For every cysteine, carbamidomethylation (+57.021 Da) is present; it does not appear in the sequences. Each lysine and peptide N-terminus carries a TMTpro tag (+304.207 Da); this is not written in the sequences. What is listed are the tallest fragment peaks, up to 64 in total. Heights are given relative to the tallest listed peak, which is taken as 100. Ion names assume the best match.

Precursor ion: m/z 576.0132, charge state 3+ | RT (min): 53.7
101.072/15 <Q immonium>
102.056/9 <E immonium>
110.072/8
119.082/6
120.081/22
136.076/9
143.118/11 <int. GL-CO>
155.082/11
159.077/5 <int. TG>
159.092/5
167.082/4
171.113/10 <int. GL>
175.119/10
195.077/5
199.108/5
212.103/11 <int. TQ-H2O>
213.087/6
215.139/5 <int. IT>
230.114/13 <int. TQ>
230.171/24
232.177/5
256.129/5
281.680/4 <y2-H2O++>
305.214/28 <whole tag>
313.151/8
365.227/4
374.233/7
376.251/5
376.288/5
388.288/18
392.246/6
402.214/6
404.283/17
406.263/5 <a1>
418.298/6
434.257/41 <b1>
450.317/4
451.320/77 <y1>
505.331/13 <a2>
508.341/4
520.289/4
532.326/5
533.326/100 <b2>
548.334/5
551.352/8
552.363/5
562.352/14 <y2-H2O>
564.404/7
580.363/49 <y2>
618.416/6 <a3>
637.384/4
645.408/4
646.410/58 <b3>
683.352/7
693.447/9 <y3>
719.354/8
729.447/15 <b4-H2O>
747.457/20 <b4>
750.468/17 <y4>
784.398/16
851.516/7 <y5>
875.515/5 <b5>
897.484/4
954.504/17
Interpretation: EVITQTGLEK
Assignment confidence: confident, 99%
Also possible: -
PTMs: only the fixed ones
Chemical formula: C64[13C]14H134N14[15N]4O24
Precursor error: +0.5 ppm
Backbone bonds with an ion: 9 of 9
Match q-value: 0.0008

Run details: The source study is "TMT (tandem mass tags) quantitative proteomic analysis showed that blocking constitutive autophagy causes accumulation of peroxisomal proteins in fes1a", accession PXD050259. The sample originates from Arabidopsis thaliana. Nine-day-old seedlings were lysed in SDT buffer, digested with trypsin by FASP, and 100 µg peptides per sample were TMT-labelled. The pooled peptides were fractionated and analysed by LC-MS/MS on a Q Exactive HF. The sample: material: seedlings; medium: MS solid medium. Proteins were cut into peptides with trypsin. The fragmentation method was HCD, and the measurements were made on Q Exactive HF.